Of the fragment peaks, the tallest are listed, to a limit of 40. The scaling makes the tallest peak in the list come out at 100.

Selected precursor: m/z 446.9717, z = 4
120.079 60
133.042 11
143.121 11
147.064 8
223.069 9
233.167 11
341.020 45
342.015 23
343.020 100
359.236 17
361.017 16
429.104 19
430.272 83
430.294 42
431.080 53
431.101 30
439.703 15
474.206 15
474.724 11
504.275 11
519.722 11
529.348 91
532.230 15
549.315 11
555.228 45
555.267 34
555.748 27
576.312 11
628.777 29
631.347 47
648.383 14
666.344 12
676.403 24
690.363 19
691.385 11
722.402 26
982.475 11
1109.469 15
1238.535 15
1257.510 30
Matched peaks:
mz,ion
120.08,F immonium
133.04,C(cam) immonium
359.24,y3
430.27,y4
439.70,b8 2+
519.72,b9 2+
529.35,y5
555.23,b10 2+
628.78,b11 2+
676.40,y6
1109.47,b10
1238.54,b11-H2O
Peptide candidates:
- AKHPAEEDC(cam)AFVAALR: good, 90%
PTMs: carbamidomethylation on C9
Molecular formula: C77H121N23O24S
Calculated mass: 1783.8676 Da
Precursor error: -5.5 ppm
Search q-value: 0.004
Organism: Opisthorchis viverrini
Measured neutral mass: 1783.858 Da

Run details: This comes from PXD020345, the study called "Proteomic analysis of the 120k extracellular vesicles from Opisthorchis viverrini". Sample organism: Opisthorchis viverrini. The sample: material: 120k extracellular vesicles from adult worm excretory/secretory products; medium: RPMI 1640 with 1% glucose; extract: intravesicular cargo proteins (sonication release); fraction: gel slice 2. The digest was prepared with trypsin. The mass spectrometer used for acquisition was TripleTOF 6600.